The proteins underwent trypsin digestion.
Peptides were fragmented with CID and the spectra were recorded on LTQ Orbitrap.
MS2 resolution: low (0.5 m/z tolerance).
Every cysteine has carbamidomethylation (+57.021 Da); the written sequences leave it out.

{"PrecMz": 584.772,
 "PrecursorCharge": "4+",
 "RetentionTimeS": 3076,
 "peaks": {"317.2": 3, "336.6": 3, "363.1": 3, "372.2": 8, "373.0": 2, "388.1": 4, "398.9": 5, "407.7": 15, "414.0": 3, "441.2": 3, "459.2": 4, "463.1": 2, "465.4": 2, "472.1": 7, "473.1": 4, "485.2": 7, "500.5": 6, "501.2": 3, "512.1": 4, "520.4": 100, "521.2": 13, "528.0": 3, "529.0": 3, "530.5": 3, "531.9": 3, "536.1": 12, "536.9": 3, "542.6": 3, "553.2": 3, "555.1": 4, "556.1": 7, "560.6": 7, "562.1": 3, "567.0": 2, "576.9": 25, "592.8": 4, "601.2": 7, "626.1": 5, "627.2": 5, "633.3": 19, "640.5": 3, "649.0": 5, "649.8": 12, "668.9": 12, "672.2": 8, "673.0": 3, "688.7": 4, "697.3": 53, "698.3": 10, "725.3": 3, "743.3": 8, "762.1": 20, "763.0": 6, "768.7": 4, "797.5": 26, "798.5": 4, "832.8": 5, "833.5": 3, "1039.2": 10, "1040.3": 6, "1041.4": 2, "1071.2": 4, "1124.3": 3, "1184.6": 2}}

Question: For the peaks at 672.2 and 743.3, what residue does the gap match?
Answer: A difference of 71.1 is observed; it matches alanine (A), residue mass 71.0.

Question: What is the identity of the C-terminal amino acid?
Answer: R, that is, arginine.

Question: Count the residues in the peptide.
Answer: 24 residues long.

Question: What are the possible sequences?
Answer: SSAAAAAAAAAEGALLPQT(ph)PPS(ph)PR, 99%

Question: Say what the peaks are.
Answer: 388.1 is b5, 407.7 is y6(2+) or b11(2+), 459.2 is b6, 512.1 is b7-H2O, 520.4 is y8(2+), 536.1 is y4, 576.9 is y9(2+), 601.2 is b8, 633.3 is y5 or y10(2+), 668.9 is y11(2+), 672.2 is b9, 673.0 is b9 M+1, 697.3 is y12(2+), 743.3 is b10, 762.1 is b18(2+) or y13(2+), 797.5 is y14(2+), 832.8 is y15(2+), 1039.2 is y8, 1040.3 is y8 M+1, 1184.6 is b15

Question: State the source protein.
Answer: Ras-specific guanine nucleotide-releasing factor RalGPS2 (Ralgps2, Q9ERD6), residues 315 to 338.

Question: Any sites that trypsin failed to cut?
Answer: Zero missed sites.

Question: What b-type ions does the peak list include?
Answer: b5, b6, b8, b9, b10 and b15.

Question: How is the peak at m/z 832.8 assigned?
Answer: Identity of m/z 832.8: y15(2+) - the last 15 residues (AAEGALLPQTPPSPR), charge 2+.